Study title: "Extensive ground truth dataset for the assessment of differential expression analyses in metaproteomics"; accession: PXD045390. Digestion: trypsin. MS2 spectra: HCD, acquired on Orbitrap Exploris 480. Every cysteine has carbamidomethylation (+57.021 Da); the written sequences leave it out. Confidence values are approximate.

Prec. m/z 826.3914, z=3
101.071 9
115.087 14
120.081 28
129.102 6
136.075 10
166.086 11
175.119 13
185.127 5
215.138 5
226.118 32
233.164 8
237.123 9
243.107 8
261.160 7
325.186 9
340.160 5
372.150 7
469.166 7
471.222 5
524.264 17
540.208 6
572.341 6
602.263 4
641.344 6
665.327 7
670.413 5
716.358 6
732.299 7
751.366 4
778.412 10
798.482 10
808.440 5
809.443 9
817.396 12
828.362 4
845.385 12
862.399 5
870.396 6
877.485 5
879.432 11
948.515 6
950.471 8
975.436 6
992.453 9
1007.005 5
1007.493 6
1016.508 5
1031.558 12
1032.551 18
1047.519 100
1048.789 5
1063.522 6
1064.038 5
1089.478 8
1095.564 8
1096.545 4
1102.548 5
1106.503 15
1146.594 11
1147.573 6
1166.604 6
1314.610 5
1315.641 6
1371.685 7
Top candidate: NQEVM(ox)NLFNPQVPAQNFDSIR (probable, 90%)
Modifications: oxidation on M5
Chemical formula: C107H165N31O35S
Precursor mass error: -11.3 ppm
Share of listed intensity explained: 58%
Cleavages seen: 13 of 20
Measured neutral mass: 2476.152 Da
Residues whose order the peaks leave open: N1-Q2, M5-N6, P10-Q11, N16-I20
Annotation: 101.071 -> imm. Q, 120.081 -> imm. F, 175.119 -> y1, 226.118 -> int PQ, 233.164 -> int LF-CO, 237.123 -> y4-NH3++, 243.107 -> b2, 261.160 -> int LF, 325.186 -> int PQV, 340.160 -> int NPQ, 372.150 -> b3, 471.222 -> b4, 524.264 -> y9++, 732.299 -> b6, 751.366 -> y6, 828.362 -> b7-NH3, 845.385 -> b7, 862.399 -> y7-NH3, 879.432 -> y7, 950.471 -> y8, 975.436 -> b8-NH3, 992.453 -> b8, 1047.519 -> y9, 1089.478 -> b9-NH3, 1106.503 -> b9, 1146.594 -> y10, 1371.685 -> y12